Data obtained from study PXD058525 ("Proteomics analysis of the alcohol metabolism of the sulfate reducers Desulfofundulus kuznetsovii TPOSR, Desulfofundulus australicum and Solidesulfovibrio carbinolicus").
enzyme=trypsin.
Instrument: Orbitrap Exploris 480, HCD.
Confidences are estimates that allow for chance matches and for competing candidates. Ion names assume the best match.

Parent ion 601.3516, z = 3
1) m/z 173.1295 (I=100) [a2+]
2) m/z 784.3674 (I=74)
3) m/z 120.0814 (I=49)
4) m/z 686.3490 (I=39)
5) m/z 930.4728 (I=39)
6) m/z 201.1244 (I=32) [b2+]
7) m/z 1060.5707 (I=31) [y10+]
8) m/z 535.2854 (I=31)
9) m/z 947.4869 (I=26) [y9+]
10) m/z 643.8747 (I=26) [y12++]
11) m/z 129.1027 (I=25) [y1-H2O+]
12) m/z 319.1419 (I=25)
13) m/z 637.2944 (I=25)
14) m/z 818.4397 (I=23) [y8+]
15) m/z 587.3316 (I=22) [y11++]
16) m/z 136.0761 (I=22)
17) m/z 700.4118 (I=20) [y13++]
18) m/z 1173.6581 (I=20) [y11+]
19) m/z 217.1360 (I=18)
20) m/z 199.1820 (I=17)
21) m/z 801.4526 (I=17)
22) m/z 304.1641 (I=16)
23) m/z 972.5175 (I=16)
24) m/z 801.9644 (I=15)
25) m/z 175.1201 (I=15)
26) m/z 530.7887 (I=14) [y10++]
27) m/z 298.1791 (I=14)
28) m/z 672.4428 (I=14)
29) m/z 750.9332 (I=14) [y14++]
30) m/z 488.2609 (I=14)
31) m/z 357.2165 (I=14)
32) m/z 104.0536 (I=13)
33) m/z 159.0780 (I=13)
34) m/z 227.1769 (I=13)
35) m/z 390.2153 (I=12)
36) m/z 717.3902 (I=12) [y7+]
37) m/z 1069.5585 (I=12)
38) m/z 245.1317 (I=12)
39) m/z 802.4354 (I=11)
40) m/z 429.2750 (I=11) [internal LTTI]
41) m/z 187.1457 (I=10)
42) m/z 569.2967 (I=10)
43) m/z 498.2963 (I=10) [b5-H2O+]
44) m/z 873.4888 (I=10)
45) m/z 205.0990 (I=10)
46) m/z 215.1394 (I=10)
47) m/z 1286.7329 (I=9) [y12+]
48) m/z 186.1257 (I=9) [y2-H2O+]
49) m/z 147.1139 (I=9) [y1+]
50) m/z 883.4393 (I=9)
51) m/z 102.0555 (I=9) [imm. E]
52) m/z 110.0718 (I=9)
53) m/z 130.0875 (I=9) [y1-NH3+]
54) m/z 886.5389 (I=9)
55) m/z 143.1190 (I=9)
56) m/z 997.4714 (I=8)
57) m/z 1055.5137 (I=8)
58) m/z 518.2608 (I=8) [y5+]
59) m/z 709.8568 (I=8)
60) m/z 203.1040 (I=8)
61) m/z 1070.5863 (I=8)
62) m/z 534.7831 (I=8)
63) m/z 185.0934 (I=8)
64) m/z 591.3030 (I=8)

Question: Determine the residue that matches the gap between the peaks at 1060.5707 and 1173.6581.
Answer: Observed difference: 113.0874. Matching residue: leucine or isoleucine (L/I). Residue mass: 113.0841.

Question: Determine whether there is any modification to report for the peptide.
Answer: The answer is no.

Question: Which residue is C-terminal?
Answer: Lysine (K).

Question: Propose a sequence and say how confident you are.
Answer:
#1 SLTTIIILETAKENAGK, probability 99%
Looks chimeric with: FGNVFAFDER [z=2] - 175.1201 (y1+); 205.0990 (b2+); 304.1641 (y2+); 319.1419 (b3+); 637.2944 (y5+); 784.3674 (y6+); 883.4393 (y7+)